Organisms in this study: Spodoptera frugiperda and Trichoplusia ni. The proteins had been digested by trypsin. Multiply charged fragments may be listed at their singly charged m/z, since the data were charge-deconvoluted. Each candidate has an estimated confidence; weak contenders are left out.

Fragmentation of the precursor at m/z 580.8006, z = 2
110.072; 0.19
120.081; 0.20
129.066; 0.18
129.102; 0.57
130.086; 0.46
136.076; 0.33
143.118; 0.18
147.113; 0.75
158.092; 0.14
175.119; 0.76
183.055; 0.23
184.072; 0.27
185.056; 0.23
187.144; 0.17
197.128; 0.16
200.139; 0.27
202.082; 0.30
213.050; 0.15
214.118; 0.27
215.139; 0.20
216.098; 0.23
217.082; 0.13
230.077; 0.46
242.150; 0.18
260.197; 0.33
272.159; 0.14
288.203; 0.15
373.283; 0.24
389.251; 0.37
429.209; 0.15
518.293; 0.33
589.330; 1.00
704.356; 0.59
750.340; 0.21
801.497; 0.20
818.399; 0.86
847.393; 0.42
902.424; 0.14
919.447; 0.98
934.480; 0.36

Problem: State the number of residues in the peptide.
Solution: A total of 11 residues.

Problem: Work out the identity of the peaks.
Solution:
ion	m/z
y1 +R	175.12
y2 +L	288.20
y3 +T	389.25
y4 +E	518.29
y5 +A	589.33
y6 +D	704.36
y7 +N	818.40
y8 +T	919.45
b2 +AG	129.07
b3 +L	242.15
y1-NH3	158.09
y8-NH3	902.42
internal LT-CO	187.14
internal LT-H2O	197.13
internal ND-CO	202.08
internal LT	215.14
internal TN	216.10
internal ND	230.08
internal GLT	272.16

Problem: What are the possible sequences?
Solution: AGLTNDAETLR
Confidence: near certain

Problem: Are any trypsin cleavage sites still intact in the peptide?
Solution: No missed sites.

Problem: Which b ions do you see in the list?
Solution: b2 and b3.

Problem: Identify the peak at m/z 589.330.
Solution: At m/z 589.330: y5, corresponding to the last 5 residues (AETLR), charge 1+.